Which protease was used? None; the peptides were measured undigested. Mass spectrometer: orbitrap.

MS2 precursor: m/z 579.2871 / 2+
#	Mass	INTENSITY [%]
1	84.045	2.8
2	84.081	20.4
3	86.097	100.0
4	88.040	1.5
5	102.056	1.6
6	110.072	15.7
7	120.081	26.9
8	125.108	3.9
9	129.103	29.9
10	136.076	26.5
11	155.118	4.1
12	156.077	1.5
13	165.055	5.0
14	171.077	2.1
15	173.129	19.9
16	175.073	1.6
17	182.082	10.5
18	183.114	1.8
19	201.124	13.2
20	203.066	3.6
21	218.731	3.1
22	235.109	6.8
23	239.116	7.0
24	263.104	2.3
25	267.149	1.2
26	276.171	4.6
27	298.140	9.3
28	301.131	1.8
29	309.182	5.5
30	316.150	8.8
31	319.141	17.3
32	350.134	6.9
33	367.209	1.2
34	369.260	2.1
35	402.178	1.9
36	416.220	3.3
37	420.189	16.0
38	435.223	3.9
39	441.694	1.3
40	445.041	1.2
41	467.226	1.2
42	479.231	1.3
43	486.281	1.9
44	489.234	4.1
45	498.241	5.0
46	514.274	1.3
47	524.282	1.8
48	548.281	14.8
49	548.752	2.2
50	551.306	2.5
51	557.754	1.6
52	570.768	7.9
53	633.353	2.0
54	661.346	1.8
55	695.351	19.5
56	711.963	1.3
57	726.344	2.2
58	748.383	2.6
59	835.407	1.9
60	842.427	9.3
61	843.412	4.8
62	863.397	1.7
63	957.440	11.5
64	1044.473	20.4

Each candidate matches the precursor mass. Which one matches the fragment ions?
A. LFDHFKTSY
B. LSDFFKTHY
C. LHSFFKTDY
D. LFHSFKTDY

Best fit: B

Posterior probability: 99%
Identified fragments:
84.081 → K-NH3 immonium
86.097 → L/I immonium
88.040 → D immonium
110.072 → H immonium
120.081 → F immonium
136.076 → Y immonium
173.129 → a(2)
175.073 → SD-CO internal
182.082 → y(1)
183.114 → b(2)-H2O
201.124 → b(2)
203.066 → SD internal
235.109 → DF-CO internal
239.116 → TH internal
263.104 → DF internal
276.171 → FK internal
298.140 → b(3)-H2O
301.131 → y(2)-H2O
316.150 → b(3)
319.141 → y(2)
350.134 → SDF internal
367.209 → KTH internal
402.178 → y(3)-H2O
420.189 → y(3)
479.231 → y(7)++
548.281 → y(4)
570.768 → prec-NH3++
695.351 → y(5)
842.427 → y(6)
957.440 → y(7)
1044.473 → y(8)